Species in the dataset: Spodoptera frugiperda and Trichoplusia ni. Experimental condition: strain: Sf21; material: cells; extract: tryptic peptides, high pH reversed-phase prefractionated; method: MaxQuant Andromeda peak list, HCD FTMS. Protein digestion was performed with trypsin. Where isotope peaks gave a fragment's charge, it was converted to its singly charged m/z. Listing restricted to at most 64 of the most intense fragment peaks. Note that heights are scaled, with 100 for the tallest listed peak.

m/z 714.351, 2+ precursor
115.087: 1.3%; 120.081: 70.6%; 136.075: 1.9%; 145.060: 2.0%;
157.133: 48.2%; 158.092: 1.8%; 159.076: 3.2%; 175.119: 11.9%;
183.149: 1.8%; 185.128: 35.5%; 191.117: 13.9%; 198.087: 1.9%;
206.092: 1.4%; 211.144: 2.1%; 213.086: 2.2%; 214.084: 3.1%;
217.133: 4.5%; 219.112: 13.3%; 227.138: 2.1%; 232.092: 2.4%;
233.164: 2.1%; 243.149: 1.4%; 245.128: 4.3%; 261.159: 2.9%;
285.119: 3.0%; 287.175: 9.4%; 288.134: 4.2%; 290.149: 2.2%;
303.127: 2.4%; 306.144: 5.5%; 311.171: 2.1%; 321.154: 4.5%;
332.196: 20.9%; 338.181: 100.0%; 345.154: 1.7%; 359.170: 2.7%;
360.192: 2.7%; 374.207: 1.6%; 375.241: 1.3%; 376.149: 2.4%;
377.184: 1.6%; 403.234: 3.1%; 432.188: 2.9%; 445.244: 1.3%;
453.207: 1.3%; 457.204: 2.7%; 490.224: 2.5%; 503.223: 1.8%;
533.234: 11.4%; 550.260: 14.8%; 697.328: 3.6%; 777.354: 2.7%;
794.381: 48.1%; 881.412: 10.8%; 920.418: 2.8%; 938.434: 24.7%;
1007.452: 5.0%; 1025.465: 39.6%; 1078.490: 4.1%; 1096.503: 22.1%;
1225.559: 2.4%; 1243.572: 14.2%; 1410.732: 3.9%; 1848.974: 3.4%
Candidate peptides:
#1 AIFASGSPFPDYR, 99%
Modifications: none; Molecular formula: C67H94N16O19; Monoisotopic mass: 1426.6881 Da; Intensity explained: 91%; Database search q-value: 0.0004
Assignments:
| m/z | ion |
|---|---|
| 175.119 | y1 |
| 338.181 | y2 |
| 453.207 | y3 |
| 550.260 | y4 |
| 697.328 | y5 |
| 794.381 | y6 |
| 881.412 | y7 |
| 938.434 | y8 |
| 1025.465 | y9 |
| 1096.503 | y10 |
| 1243.572 | y11 |
| 185.128 | b2 |
| 332.196 | b3 |
| 403.234 | b4 |
| 158.092 | y1-NH3 |
| 321.154 | y2-NH3 |
| 533.234 | y4-NH3 |
| 777.354 | y6-NH3 |
| 920.418 | y8-H2O |
| 1007.452 | y9-H2O |
| 1078.490 | y10-H2O |
| 1225.559 | y11-H2O |
| 157.133 | a2 |
| 145.060 | SG internal |
| 159.076 | AS internal |
| 191.117 | FA-CO internal |
| 213.086 | PD internal |
| 214.084 | SGS-H2O internal |
| 217.133 | PF-CO internal |
| 219.112 | FA internal |
| 232.092 | SGS internal |
| 233.164 | IF-CO internal |
| 245.128 | PF internal |
| 261.159 | IF internal |
| 288.134 | FAS-H2O internal |
| 303.127 | ASGS internal |
| 306.144 | FAS internal |
| 376.149 | PDY internal |
| 457.204 | PFPD internal |
| 120.081 | immonium F |
| 136.075 | immonium Y |